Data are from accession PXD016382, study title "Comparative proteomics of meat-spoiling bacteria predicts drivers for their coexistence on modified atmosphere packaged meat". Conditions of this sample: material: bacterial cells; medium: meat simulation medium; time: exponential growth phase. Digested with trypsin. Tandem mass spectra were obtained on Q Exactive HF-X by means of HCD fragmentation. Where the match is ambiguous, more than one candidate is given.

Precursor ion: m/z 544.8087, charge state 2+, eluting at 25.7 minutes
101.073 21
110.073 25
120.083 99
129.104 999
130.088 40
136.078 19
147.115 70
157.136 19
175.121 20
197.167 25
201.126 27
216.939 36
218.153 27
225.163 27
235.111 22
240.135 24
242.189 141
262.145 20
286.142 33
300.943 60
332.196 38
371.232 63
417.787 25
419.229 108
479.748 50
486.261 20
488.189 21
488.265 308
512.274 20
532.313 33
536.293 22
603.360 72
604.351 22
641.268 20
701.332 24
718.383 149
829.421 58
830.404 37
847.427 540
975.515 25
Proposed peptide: LKEDAISNAK (prob. 99%)
Bonds covered: 9 of 9
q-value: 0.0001
Neutral mass: 1087.603 Da
Stretches of unproven order: none
What each peak is:
mz,ion
147.115,y1
218.153,y2
332.196,y3
419.229,y4
532.313,y5
603.360,y6
718.383,y7
847.427,y8
975.515,y9
488.265,y9++
242.189,b2
371.232,b3
486.261,b4
129.104,y1-H2O
130.088,y1-NH3
201.126,y2-NH3
829.421,y8-H2O
830.404,y8-NH3
479.748,y9-NH3++
225.163,b2-NH3
536.293,parent-NH3++